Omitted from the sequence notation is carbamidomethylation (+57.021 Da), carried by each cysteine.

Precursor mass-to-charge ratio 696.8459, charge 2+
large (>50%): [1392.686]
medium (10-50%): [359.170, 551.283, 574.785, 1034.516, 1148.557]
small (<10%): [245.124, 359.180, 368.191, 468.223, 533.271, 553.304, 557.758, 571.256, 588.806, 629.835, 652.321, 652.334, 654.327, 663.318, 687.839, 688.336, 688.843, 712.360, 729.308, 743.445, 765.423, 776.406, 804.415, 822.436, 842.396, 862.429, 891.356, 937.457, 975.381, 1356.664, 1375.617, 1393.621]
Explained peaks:
  551.283 y5
  652.334 y6 +T
  765.423 y7 +I
  822.436 y8 +G
  937.457 y9 +D
  1034.516 y10 +P
  1148.557 y11 +N
  574.785 y11^2
  245.124 b2 +PF
  359.170 b3 +N
  571.256 b5 +PD
  842.396 b8 +GIT
  533.271 y5-H2O
  804.415 y8-H2O
  687.839 parent-H2O^2
  688.336 parent-NH3^2
  1392.686 parent
  688.843 parent-NH3^2 iso1
Candidates:
1. PFNPDGITPGSYK: confident
Calculated mass: 1391.6721 Da
Intensity explained: 82%
Cleavages seen: 7 of 12
Measured neutral mass: 1391.677 Da
Stretches of unproven order: P1-F2, P9-K13

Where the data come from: Protein cleavage by trypsin. MS/MS acquired on timsTOF HT.